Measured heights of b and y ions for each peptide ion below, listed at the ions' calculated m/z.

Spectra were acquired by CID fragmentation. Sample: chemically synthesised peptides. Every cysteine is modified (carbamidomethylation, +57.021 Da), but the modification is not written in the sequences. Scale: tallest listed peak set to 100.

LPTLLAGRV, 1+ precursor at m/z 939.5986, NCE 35
312.192 5 b3
331.209 1 y3
402.246 6 y4
425.276 15 b4
515.330 4 y5
538.360 10 b5
609.397 19 b6
628.414 9 y6
666.419 8 b7
729.462 14 y7
822.520 100 b8
826.515 4 y8

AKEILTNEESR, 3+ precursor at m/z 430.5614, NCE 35
175.119 3 y1
200.139 7 b2
260.622 4 y4++
262.151 23 y2
278.179 11 b5++
317.643 31 y5++
329.182 22 b3
368.167 49 y6++
385.724 11 b7++
391.194 42 y3
424.709 100 y7++
442.266 30 b4
450.245 22 b8++
481.251 2 y8++
514.767 10 b9++
520.236 32 y4
545.772 9 y9++
555.350 48 b5
558.283 1 b10++
634.279 30 y5
656.398 18 b6
735.327 8 y6
770.441 3 b7

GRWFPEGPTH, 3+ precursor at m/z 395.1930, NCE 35
156.077 9 y1
177.592 2 y3++
206.103 8 y4++
214.130 1 b2
257.124 1 y2
274.142 5 b4++
319.151 67 y6++
322.669 41 b5++
354.177 14 y3
387.190 100 b6++
411.199 63 y4
415.701 28 b7++
485.725 5 y8++
514.751 6 b9++
540.241 19 y5
547.278 56 b4
637.294 15 y6
773.373 3 b6

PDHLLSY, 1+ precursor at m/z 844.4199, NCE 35
350.146 14 b3
463.230 36 b4
576.314 100 b5
632.340 21 y5
663.346 90 b6
747.367 1 y6

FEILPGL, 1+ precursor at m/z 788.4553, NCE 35
277.118 37 b2
286.176 74 y3
390.202 74 b3
399.260 13 y4
503.286 100 b4
512.344 3 y5
600.339 6 b5
641.387 1 y6
657.361 8 b6

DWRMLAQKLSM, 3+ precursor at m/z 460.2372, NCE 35
150.058 8 y1
229.611 1 b3++
237.090 10 y2
239.638 1 y4++
295.131 12 b4++
302.114 12 b2
303.668 12 y5++
339.186 28 y6++
350.174 6 y3
351.673 42 b5++
387.192 67 b6++
395.728 7 y7++
451.221 10 b7++
478.269 26 y4
515.269 4 b8++
539.299 69 y9++
571.811 28 b9++
589.255 35 b4
606.328 100 y5
615.327 53 b10++
632.339 4 y10++
677.365 82 y6
702.339 29 b5
773.376 12 b6
790.449 6 y7
901.435 8 b7

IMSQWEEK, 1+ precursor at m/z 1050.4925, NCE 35
332.164 2 b3
405.198 8 y3
460.222 2 b4
591.277 55 y4
646.302 16 b5
719.336 13 y5
775.344 39 b6
806.368 100 y6
904.387 36 b7
937.408 17 y7

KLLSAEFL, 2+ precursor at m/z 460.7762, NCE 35
132.102 5 y1
242.186 5 b2
279.170 54 y2
355.270 38 b3
395.229 16 b7++
408.213 13 y3
442.302 18 b4
479.250 6 y4
513.340 21 b5
566.282 31 y5
642.382 70 b6
679.366 9 y6
789.451 100 b7